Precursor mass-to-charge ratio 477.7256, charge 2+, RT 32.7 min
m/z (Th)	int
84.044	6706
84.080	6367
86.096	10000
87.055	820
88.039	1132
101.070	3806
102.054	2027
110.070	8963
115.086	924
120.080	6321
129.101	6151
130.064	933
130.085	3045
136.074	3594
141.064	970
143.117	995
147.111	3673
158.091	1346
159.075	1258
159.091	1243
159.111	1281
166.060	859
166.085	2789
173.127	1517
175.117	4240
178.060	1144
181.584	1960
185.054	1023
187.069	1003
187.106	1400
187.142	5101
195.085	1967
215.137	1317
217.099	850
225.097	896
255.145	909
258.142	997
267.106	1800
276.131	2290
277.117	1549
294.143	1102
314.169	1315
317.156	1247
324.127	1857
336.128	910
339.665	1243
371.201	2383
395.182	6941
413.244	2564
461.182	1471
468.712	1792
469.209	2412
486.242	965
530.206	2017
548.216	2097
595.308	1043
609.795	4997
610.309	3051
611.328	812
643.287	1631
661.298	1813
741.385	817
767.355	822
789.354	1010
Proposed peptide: GHEHSIQF
Estimated confidence: almost certain
PTMs: none
Monoisotopic mass: 953.4355 Da
Precursor mass error: +1.2 ppm
Matched intensity: 47%
Backbone bonds with an ion: 6 of 7
Protein match: Tenascin (TNC, P24821)
Precursor neutral mass: 953.437 Da
Peptide ends: one end was not made by the enzyme
Stretches of unproven order: G1-H2
Identified fragments: 84.044 E-H2O immonium, 86.096 L/I immonium, 101.070 Q immonium, 102.054 E immonium, 110.070 H immonium, 120.080 F immonium, 166.085 y1, 195.085 b2, 276.131 y2-H2O, 277.117 y2-NH3, 294.143 y2, 324.127 b3, 395.182 b7²⁺, 461.182 b4, 468.712 parent-H2O²⁺, 469.209 parent-NH3²⁺, 530.206 b5-H2O, 548.216 b5, 643.287 b6-H2O, 661.298 b6, 789.354 b7

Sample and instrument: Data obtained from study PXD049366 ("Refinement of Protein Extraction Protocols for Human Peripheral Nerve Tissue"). Biological source: Homo sapiens. Conditions of this sample: material: sural nerve tissue, fresh frozen; extract: RIPA buffer then 8 M urea, Bullet Blender; dose: 10000 µg tissue. enzyme=trypsin. The spectra come from Orbitrap Eclipse, and fragmentation was by HCD.